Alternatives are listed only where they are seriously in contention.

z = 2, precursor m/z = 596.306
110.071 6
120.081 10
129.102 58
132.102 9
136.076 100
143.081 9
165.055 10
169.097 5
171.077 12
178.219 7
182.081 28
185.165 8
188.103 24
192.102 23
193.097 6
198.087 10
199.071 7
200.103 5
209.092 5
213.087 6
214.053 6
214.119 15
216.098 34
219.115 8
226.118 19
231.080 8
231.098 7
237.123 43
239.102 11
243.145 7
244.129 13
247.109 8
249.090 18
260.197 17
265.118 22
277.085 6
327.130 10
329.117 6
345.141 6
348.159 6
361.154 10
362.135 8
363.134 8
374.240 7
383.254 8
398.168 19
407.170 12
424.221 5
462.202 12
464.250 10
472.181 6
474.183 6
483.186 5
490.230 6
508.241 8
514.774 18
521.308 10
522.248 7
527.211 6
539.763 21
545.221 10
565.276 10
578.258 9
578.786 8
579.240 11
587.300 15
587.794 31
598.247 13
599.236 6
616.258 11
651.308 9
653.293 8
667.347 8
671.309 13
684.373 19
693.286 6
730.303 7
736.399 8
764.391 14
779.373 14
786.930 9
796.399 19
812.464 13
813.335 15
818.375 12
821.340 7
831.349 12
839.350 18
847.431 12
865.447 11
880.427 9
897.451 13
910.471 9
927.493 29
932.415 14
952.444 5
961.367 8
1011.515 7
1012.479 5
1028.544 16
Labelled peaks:
- 132.10: y1+
- 260.20: y2+
- 374.24: y3+
- 521.31: y4+
- 684.37: y5+
- 812.46: y6+
- 927.49: y7+
- 464.25: y7++
- 1028.54: y8+
- 514.77: y8++
- 265.12: b2+
- 508.24: b4+
- 671.31: b5+
- 818.38: b6+
- 932.42: b7+
- 667.35: y5-NH3+
- 910.47: y7-NH3+
- 1011.52: y8-NH3+
- 247.11: b2-H2O+
- 362.14: b3-H2O+
- 490.23: b4-H2O+
- 653.29: b5-H2O+
- 522.25: b8-NH3++
- 237.12: a2+
- 587.30: precursor-H2O++
- 587.79: precursor-NH3++
- 120.08: immonium F
- 136.08: immonium Y
Proposed peptides:
1) YTDKYFNKL (prob. 0.99)
Modifications: none
Bonds covered: 8 of 8
Probably co-isolated: RTEYTITM(+15.99)Y, 2+, precursor 597.28. Ions: y1+ 182.08, y2+ 329.12, b5+ 651.31, b6+ 764.39, b7+ 865.45, b8+ 1012.48

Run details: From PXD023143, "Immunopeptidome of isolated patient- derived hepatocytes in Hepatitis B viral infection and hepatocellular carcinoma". The sample originates from Homo sapiens. Digestion protocol: none (no protease). The instrument was Orbitrap Fusion Lumos, and the fragmentation method was HCD.